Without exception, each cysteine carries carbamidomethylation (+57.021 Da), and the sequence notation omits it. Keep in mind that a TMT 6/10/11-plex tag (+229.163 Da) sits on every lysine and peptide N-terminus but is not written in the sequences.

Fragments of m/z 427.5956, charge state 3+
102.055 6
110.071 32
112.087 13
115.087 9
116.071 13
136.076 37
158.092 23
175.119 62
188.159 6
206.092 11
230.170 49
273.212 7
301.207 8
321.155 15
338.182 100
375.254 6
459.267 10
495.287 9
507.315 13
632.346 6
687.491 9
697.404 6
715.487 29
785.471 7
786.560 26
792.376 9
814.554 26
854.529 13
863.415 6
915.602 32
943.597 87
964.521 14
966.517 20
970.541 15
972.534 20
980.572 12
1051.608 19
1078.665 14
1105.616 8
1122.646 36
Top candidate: AGKVEYR (confidence 0.99)
Theoretical neutral mass: 1279.7654 Da
Mass error: -0.3 ppm
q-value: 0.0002
Annotated peaks: y2 at 338.182, b5 at 943.597, y1 at 175.119, intact tag at 230.170, imm Y at 136.076, a5 at 915.602, b3 at 715.487, b4 at 814.554, a4 at 786.560, y1-NH3 at 158.092, y2-NH3 at 321.155, imm R-NH3 at 112.087, y6 at 980.572, a3 at 687.491, b1 at 301.207, a1 at 273.212, imm E at 102.055

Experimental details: organism=Staphylococcus aureus. The peptides result from digestion with trypsin. The data come from Q Exactive.